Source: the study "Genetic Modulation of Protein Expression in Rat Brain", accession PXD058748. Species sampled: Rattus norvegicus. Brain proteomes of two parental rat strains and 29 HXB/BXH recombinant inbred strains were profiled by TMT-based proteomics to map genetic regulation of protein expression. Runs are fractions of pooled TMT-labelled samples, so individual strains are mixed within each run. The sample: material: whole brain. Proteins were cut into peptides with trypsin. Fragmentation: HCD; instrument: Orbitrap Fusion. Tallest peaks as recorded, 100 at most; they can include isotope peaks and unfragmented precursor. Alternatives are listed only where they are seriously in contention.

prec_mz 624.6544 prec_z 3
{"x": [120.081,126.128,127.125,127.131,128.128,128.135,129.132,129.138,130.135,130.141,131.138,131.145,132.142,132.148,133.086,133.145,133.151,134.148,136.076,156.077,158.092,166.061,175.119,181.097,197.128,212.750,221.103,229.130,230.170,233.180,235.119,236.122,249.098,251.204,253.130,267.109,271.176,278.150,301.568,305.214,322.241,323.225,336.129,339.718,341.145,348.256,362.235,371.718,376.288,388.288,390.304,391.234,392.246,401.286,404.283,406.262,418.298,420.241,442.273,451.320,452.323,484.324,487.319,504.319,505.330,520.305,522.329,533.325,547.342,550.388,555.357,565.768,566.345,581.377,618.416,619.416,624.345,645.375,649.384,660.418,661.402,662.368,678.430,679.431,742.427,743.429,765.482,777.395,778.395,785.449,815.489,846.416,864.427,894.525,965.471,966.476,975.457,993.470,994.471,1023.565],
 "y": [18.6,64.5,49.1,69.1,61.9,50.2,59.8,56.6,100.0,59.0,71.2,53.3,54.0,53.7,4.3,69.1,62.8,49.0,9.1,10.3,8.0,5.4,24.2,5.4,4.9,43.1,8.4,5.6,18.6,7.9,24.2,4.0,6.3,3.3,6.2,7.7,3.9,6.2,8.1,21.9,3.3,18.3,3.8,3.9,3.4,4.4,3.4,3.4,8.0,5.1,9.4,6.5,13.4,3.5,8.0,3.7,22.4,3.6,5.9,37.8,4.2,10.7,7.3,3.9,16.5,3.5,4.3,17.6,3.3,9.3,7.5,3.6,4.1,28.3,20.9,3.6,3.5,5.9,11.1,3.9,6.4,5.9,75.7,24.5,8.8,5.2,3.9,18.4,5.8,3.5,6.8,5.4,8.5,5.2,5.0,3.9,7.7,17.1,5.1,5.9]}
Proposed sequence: [TMTpro]-LDEDSEHPPM[Oxidation]ILR
Reliability: secure
Theoretical neutral mass: 1870.9420 Da
Precursor mass error: -0.3 ppm
Backbone bonds with an ion: 10 of 12
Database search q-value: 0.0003
Organism: Rattus norvegicus
Neutral mass: 1870.941 Da
Stretches of unproven order: P9-M10
Ion assignments: 130.135 reporter, 678.430 y6-CH4SO, 131.138 reporter, 127.131 reporter, 133.145 reporter, 126.128 reporter, 133.151 reporter, 128.128 reporter, 129.132 reporter, 130.141 reporter, 129.138 reporter, 132.142 reporter, 132.148 reporter, 131.145 reporter, 128.135 reporter, 127.125 reporter, 134.148 reporter, 581.377 y5-CH4SO, 679.431 y6-CH4SO 13C, 175.119 y1, 418.298 b1, 305.214 intact tag, 777.395 b4, 533.325 b2, 993.470 b6, 505.330 a2, 484.324 y4-CH4SO, 390.304 a1, 742.427 y6, 864.427 b5, 158.092 y1-NH3, 975.457 b6-H2O, 815.489 y7-CH4SO, 645.375 y5, 662.368 b3, 778.395 b4 13C, 846.416 b5-H2O, 743.429 y6 13C, 994.471 b6 13C, 965.471 a6, 966.476 a6 13C, 339.718 y6-CH4SO²⁺, 271.176 y2-NH3, 565.768 b7²⁺, 401.286 y3, 371.718 y6²⁺